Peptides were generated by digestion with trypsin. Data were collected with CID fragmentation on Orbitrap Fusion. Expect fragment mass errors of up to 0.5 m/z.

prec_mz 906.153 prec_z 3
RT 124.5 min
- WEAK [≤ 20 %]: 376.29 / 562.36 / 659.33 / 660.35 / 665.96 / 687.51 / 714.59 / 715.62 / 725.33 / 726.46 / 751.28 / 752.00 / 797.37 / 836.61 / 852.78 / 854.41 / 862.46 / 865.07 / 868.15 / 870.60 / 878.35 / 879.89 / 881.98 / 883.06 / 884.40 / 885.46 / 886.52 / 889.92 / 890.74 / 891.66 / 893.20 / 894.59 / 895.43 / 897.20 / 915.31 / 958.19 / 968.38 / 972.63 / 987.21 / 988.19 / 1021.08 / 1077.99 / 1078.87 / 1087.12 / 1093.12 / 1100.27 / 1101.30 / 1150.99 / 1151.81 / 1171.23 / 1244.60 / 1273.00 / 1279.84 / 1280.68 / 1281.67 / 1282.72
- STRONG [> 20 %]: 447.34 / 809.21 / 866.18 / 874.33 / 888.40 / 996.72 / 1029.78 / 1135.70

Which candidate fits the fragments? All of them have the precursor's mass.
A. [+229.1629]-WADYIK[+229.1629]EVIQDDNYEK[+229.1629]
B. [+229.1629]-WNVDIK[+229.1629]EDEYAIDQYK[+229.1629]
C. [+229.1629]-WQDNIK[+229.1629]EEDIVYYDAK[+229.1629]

Answer: C ([+229.1629]-WQDNIK[+229.1629]EEDIVYYDAK[+229.1629]). The counts of b and y ions that match are 7 for A, 8 for B and 21 for C.

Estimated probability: 99%
Ions assigned: y1 at 376.29, y2 at 447.34, y3 at 562.36, b3 at 659.33, b3 isotope at 660.35, y4 at 725.33, y4 isotope at 726.46, b8++ at 751.28, b9++ at 809.21, y5 at 888.40, b11++ at 915.31, y12++ at 972.63, b12++ at 996.72, y13++ at 1029.78, y14++ at 1087.12, b14++ at 1135.70, y15++ at 1150.99, b15++ at 1171.23